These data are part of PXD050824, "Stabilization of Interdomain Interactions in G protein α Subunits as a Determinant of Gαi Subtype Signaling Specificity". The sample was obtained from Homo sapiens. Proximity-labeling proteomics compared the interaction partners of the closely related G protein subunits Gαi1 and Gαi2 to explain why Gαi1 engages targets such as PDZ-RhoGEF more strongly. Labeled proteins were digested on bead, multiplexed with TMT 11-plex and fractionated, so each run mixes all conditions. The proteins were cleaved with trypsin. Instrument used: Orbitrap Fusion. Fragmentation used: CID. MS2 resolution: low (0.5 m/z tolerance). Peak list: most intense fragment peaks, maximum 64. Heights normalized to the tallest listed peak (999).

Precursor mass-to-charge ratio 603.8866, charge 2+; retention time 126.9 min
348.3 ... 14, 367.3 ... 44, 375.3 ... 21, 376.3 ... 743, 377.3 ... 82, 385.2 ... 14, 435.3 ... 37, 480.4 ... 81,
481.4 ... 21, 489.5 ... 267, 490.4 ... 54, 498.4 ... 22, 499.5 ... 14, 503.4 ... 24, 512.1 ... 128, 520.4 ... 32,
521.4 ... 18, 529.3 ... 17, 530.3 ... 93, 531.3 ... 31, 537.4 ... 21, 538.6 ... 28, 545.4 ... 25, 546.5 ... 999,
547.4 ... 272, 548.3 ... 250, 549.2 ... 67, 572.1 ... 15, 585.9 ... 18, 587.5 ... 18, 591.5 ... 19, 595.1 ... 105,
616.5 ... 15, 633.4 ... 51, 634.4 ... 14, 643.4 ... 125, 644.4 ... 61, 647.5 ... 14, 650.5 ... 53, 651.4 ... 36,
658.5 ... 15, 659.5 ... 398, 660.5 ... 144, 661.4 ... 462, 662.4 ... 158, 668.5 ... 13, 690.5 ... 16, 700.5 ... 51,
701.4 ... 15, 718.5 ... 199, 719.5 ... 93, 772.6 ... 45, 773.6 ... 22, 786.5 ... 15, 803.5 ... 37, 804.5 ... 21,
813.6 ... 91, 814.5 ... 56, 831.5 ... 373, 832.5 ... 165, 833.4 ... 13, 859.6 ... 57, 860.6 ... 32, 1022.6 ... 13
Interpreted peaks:
376.3 → y1+
489.5 → y2+
546.5 → y3+
659.5 → y4+
772.6 → y5+
859.6 → y6+
512.1 → y7++
435.3 → b4+
548.3 → b5+
661.4 → b6+
718.5 → b7+
831.5 → b8+
530.3 → b5-H2O+
643.4 → b6-H2O+
700.5 → b7-H2O+
813.6 → b8-H2O+
520.4 → a5+
595.1 → prec-H2O++
377.3 → y1+ iso1
490.4 → y2+ iso1
531.3 → b5-H2O+ iso1
549.2 → b5+ iso1
644.4 → b6-H2O+ iso1
660.5 → y4+ iso1
662.4 → b6+ iso1
701.4 → b7-H2O+ iso1
719.5 → b7+ iso1
773.6 → y5+ iso1
814.5 → b8-H2O+ iso1
832.5 → b8+ iso1
860.6 → y6+ iso1
Sequences that fit:
* IAYSLLGLK[+229.1629] (confidence 0.99)
Molecular formula: C55[13C]4H100N11[15N]O14 | Monoisotopic mass: 1205.7587 Da | Share of listed intensity explained: 84% | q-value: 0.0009 | Protein match: Ephrin type-A receptor 2 (EPHA2, P29317) | Position in protein: 958-966 | Protein's organism: Homo sapiens | Neutral mass: 1205.759 Da | Stretches of unproven order: I1-A2